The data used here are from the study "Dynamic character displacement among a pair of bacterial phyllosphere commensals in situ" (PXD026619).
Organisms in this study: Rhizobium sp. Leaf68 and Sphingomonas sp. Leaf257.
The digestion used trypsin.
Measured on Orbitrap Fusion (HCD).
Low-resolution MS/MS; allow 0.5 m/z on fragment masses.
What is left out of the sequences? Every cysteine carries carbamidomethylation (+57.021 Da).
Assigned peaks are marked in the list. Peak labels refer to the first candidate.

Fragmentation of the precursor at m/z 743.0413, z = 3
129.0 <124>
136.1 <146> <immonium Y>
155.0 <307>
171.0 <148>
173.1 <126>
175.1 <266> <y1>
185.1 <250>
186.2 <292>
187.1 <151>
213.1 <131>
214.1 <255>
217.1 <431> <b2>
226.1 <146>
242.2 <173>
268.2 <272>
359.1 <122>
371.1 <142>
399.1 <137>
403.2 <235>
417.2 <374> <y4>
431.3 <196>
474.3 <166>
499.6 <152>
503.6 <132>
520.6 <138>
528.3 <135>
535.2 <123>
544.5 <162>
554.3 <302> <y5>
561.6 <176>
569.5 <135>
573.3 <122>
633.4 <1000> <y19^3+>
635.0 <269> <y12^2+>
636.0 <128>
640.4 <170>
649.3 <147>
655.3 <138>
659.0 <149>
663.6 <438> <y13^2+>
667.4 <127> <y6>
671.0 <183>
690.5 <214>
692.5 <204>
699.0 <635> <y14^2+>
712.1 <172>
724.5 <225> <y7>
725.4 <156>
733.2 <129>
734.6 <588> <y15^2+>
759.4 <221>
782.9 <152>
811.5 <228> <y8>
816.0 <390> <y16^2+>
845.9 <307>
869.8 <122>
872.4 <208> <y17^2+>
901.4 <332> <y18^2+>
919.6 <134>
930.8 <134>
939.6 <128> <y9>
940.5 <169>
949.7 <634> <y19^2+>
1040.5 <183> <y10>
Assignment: TDLPGLYAAGEVTQSGLHGANR, 99%
Modifications: none
Chemical formula: C95H151N29O33
Mass error: -0.4 ppm
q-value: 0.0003
Precursor neutral mass: 2226.102 Da